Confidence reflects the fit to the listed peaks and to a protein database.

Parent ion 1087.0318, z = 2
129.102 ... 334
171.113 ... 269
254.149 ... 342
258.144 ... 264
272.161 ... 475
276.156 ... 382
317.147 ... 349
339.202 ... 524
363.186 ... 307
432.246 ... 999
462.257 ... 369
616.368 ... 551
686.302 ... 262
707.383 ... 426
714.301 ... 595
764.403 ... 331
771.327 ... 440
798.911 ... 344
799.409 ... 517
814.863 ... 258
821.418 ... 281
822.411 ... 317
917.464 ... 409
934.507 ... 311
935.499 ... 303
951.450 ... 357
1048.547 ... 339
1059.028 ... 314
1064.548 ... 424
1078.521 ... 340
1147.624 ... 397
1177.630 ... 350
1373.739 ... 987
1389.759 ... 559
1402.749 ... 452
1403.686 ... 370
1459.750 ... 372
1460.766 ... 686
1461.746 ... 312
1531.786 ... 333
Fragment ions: [(432.246, "y4"), (714.301, "b6"), (616.368, "y6"), (799.409, "y14++ isotope"), (1402.749, "y12"), (771.327, "b7"), (917.464, "y8"), (276.156, "y2"), (1459.750, "y13"), (798.911, "y14++"), (1078.521, "parent-NH3++"), (129.102, "y1-H2O"), (258.144, "y2-H2O"), (686.302, "a6"), (814.863, "b14++")]
Hits: {"GFGWEHGPFQIWDAIGVEK": "very likely"}
Calculated monoisotopic mass: 2172.0429 Da
Precursor mass error: +2.8 ppm
Backbone bonds with an ion: 8 of 18
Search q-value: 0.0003
Source protein: 3-hydroxyacyl-CoA dehydrogenase NAD-binding protein (Celly_2545, F0RIL8)
Location: 398-416
Protein's organism: Cellulophaga lytica
Peptide ends: one end was not made by the enzyme
Residues whose order the peaks leave open: G1-E5, P8-I11, W12-D13, G16-V17, E18-K19

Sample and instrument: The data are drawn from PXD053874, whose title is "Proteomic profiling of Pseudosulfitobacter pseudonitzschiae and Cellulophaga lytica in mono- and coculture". The study covers Cellulophaga lytica and Pseudosulfitobacter pseudonitzschiae. The sample was digested using trypsin. Recorded with HCD fragmentation (instrument: Orbitrap Exploris 480).